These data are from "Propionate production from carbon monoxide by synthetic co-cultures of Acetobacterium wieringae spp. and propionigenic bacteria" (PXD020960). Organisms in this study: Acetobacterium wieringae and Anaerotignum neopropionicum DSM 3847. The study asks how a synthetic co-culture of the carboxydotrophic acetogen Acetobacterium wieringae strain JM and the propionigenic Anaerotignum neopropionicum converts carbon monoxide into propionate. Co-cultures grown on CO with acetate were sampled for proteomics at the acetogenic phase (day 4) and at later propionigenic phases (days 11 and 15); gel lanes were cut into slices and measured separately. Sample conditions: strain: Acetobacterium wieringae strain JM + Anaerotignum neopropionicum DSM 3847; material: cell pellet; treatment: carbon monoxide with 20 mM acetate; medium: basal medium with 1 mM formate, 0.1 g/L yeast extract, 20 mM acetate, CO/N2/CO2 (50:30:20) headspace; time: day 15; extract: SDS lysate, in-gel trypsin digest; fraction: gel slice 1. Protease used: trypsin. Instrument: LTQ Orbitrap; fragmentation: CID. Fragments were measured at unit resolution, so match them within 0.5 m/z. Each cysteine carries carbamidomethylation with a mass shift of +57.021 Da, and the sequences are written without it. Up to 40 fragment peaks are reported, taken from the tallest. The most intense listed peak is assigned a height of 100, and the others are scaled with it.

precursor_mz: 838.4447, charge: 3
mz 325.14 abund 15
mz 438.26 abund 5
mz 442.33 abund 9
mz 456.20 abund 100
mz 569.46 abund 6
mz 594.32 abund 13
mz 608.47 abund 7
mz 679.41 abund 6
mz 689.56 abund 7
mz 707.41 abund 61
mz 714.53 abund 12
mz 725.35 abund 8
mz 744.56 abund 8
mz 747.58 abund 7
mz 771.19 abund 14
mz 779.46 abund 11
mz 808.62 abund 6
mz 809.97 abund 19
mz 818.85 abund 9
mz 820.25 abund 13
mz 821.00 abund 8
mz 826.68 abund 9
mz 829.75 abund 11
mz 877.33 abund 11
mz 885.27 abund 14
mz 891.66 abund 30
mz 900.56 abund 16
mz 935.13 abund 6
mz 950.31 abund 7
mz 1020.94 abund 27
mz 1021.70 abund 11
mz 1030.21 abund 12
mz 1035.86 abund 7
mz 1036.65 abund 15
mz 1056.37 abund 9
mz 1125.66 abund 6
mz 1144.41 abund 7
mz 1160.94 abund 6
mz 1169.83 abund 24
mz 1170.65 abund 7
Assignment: ALQAACVYPVANGIEVLTNSPAVR
Estimated probability: 90%
Modified residues: only the fixed ones
Molecular formula: C110H181N31O34S
Theoretical neutral mass: 2512.3108 Da
Precursor mass error: +0.6 ppm
Matched intensity: 25%
Bonds covered: 7 of 23
Precursor neutral mass: 2512.312 Da
Identified fragments: 438.26 [b5-NH3], 442.33 [y4], 714.53 [b7], 744.56 [y7], 779.46 [b15(2+)], 818.85 [y16(2+)], 820.25 [b16-H2O(2+)], 891.66 [y17-H2O(2+)], 900.56 [y17(2+)], 950.31 [y18(2+)], 1030.21 [y19(2+)], 1036.65 [b20(2+)]